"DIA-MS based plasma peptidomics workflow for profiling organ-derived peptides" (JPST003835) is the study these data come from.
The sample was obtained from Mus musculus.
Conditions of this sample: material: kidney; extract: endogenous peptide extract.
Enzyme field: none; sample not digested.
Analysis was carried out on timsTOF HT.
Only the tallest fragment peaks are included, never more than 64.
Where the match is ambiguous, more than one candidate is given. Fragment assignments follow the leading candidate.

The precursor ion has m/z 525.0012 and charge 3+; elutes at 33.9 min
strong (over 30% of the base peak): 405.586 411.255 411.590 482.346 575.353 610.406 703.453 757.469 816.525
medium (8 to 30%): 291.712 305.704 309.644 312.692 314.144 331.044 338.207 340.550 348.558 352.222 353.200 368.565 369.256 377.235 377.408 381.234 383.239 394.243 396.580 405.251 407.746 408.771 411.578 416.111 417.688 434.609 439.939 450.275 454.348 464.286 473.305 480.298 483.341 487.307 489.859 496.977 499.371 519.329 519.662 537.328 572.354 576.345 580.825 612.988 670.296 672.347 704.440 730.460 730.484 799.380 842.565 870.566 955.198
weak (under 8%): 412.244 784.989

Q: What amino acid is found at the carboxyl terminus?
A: That is leucine or isoleucine (L/I).

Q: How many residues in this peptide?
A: Length: 13 residues.

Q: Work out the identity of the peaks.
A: 305.704 (b5++), 352.222 (y6++), 369.256 (b3), 408.771 (y7++), 454.348 (a4), 473.305 (y8-H2O++), 482.346 (b4), 519.329 (precursor-NH3+++), 519.662 (precursor-NH3+++ 13C), 537.328 (y9-H2O++), 575.353 (y5), 610.406 (b5), 703.453 (y6), 757.469 (b6), 816.525 (y7), 842.565 (a7), 870.566 (b7)

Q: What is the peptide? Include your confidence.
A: RVLIQFLKSSRLI
Assignment confidence: near certain, 99%

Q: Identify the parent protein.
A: Tyrosine-protein phosphatase non-receptor type 21 (Ptpn21, Q62136), residues 1164 to 1176.

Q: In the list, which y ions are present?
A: y5, y6 and y7.

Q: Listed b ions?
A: b3, b4, b5, b6 and b7.

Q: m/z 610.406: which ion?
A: The signal at m/z 610.406 corresponds to b5, namely the first 5 residues (RVLIQ), charge 1+.